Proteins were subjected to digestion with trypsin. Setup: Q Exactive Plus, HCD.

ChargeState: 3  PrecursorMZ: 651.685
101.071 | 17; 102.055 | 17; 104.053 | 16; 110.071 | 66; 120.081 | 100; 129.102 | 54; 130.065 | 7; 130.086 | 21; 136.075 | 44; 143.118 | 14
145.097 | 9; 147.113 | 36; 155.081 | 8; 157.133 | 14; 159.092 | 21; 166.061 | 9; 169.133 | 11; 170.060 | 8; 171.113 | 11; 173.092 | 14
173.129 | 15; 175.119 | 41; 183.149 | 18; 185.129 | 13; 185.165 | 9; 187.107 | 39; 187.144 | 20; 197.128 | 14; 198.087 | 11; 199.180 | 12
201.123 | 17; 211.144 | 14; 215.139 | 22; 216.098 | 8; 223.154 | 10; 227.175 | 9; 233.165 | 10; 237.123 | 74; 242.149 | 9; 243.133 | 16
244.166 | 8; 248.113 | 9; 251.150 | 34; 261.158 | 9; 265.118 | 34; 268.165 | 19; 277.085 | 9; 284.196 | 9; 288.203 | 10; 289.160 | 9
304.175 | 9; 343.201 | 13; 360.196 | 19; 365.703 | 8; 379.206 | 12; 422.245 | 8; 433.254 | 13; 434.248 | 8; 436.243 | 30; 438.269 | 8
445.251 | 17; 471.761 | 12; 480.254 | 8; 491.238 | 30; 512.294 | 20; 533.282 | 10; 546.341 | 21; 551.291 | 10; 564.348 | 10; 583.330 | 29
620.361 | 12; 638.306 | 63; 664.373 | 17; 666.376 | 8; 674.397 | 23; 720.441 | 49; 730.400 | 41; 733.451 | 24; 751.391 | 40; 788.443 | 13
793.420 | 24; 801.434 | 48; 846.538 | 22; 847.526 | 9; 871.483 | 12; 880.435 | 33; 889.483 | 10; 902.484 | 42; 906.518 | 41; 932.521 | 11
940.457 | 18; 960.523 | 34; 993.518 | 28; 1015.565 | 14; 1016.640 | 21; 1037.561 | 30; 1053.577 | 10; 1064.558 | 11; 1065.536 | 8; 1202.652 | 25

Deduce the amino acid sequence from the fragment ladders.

Precursor m/z 651.685, charge 3+, neutral mass 1952.033 Da.

The y ladder begins at 19.018 (water plus a proton) and is read from the C-terminus:
y1 175.119: +156.101 = R
y2 289.160: +114.041 = N
y3 360.196: +71.036 = A
y4 491.238: +131.042 = M
y5 638.306: +147.068 = F
y6 751.391: +113.085 = L/I
y7 880.435: +129.044 = E
y8 993.518: +113.083 = L/I
y9 1064.558: +71.040 = A
Delta mass, final y ion to intact peptide (MH+): 888.48 = an unread stretch

b ions, from the N-terminus, starting at a proton (1.007):
b? 433.254: +432.247 = an unread stretch
b? 546.341: +113.087 = L/I
b? 674.397: +128.056 = Q
b? 788.443: +114.046 = N
b? 889.483: +101.040 = T
b? 960.523: +71.040 = A
b? 1202.652: +242.129 = a gap that could be E + L/I, or K + N

From these steps alone: <432.247>LQNTALELFMANR. Read L as L or I.

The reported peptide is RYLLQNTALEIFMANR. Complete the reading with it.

432.247 = RYL (calculated 432.249)
The peptide's calculated mass is 1952.030 Da.

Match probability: 0.99
Matched peaks: {"imm. Q": 101.071, "imm. E": 102.055, "imm. M": 104.053, "imm. F": 120.081, "imm. Y": 136.075, "y1": 175.119, "y2": 289.160, "y3": 360.196, "b3": 433.254, "b7-H2O++": 436.243, "b7++": 445.251, "b8-H2O++": 471.761, "y4": 491.238, "b4": 546.341, "y5": 638.306, "b5": 674.397, "y6": 751.391, "b6": 788.443, "b7-H2O": 871.483, "y7": 880.435, "b7": 889.483, "b8": 960.523, "y8": 993.518, "y9": 1064.558, "b10": 1202.652}